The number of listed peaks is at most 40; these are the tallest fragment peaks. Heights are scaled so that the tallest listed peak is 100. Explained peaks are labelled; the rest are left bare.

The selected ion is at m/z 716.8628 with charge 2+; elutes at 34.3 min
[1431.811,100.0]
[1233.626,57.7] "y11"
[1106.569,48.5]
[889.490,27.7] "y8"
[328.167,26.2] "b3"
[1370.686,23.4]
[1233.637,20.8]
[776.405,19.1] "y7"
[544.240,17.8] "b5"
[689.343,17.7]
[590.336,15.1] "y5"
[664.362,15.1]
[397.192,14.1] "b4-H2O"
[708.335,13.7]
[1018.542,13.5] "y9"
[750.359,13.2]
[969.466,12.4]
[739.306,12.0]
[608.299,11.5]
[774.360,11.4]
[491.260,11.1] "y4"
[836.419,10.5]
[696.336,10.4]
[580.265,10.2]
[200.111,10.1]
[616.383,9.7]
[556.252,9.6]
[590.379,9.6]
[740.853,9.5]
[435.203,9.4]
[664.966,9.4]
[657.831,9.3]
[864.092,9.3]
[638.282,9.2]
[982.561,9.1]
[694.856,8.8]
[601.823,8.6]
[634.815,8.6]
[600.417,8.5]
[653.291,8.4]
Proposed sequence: (+57.02)-AAQSEIDAVAWSK [moderate, 70%]; alternatively another sequence or form [very low, 30%]
Observed mass: 1431.711 Da

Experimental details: Organism: Arabidopsis thaliana. Sample conditions: material: seedlings; time: 10 days; extract: anti-GFP immunoprecipitation. Protease used: trypsin. For these measurements the instrument was timsTOF Pro and fragmentation was done by CID.